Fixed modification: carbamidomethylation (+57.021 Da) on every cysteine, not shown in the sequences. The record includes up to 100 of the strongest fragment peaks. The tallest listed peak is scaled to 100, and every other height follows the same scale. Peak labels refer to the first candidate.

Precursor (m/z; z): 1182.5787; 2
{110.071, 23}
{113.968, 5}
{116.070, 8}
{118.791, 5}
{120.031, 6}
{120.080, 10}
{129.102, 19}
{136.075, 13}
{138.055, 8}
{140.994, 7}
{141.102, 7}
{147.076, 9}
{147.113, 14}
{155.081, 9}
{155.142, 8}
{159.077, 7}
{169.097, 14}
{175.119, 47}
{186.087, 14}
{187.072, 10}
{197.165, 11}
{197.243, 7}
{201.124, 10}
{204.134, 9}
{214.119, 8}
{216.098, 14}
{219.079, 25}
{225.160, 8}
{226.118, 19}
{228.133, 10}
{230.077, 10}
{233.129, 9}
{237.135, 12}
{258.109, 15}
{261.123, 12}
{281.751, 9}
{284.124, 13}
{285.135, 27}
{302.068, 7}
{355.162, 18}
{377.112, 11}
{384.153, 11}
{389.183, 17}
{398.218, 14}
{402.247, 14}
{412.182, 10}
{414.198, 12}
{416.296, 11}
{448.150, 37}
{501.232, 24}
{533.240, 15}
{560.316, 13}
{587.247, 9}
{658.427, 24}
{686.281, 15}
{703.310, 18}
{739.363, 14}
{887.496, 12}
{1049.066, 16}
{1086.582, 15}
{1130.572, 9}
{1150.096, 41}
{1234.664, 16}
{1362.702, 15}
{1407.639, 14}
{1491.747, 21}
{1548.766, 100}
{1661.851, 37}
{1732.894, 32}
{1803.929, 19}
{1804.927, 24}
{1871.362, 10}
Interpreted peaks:
mz,ion
120.080,immonium F
155.081,b2-CH4SO
175.119,y1
219.079,b2
377.112,internal M(+15.99)ND
384.153,b4-CH4SO
414.198,internal NDIA
416.296,y3
448.150,b4
658.427,y5
686.281,b7-NH3
703.310,b7
887.496,y7
1086.582,y9
1362.702,y11
1491.747,y12
1548.766,y13
1661.851,y14
1732.894,y15
1803.929,y16
1804.927,y16 isotope
Interpretation: AM(+15.99)NDIAAIGEEFAQNDIELKR, firm, 99%
Modifications: oxidation on M2; Formula: C100H162N28O36S; Theoretical neutral mass: 2363.1427 Da; Share of listed intensity explained: 44%; Bond coverage: 13 of 20; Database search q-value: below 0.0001

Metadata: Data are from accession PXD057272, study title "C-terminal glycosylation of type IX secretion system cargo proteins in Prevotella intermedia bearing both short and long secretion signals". The sample under study is from Prevotella intermedia ATCC 25611 = DSM 20706. The sample: strain: ATCC 25611; medium: brain-heart infusion and tryptic soy broth with hemin, vitamin K and cysteine; time: 24 h growth. enzyme=trypsin. Run on Orbitrap Fusion Lumos.